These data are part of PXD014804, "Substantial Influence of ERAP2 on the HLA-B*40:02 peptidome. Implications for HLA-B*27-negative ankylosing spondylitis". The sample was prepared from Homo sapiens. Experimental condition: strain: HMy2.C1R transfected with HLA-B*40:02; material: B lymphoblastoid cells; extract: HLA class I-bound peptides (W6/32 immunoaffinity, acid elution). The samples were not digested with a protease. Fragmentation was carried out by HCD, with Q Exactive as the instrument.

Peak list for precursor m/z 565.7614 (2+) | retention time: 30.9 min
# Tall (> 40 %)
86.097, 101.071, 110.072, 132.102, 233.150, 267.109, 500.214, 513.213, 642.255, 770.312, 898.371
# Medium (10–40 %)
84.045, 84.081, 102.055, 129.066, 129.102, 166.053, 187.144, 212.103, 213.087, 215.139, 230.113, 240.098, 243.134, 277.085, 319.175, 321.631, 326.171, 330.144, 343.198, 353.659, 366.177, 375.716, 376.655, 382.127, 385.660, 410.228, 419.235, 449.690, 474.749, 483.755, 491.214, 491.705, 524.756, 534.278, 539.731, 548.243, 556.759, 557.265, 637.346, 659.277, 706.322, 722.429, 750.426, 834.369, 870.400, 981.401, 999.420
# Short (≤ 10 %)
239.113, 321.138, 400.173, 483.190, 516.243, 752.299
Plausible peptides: {"HEVM(ox)EQQTI": 0.70, "HEVM(ox)EQQTL": 0.30}
Precursor neutral mass: 1129.508 Da
Ions assigned, taking the likeliest candidate:
84.045	Imm-E-H2O
86.097	Imm-L/I
101.071	Imm-Q
102.055	Imm-E
110.072	Imm-H
132.102	y(1)
212.103	int QT-H2O
215.139	y(2)-H2O
230.113	int QT
233.150	y(2)
239.113	a(2)
267.109	b(2)
277.085	int M(ox)E
321.631	b(5)^2+
343.198	y(3)-H2O
366.177	b(3)
376.655	b(6)-H2O^2+
385.660	b(6)^2+
449.690	b(7)^2+
491.705	b(8)-NH3^2+
500.214	b(8)^2+
513.213	b(4)
556.759	precursor-H2O^2+
557.265	precursor-H2O^2+ M+1
642.255	b(5)
752.299	b(6)-H2O
770.312	b(6)
834.369	b(7)-CH4SO
898.371	b(7)
981.401	b(8)-H2O
999.420	b(8)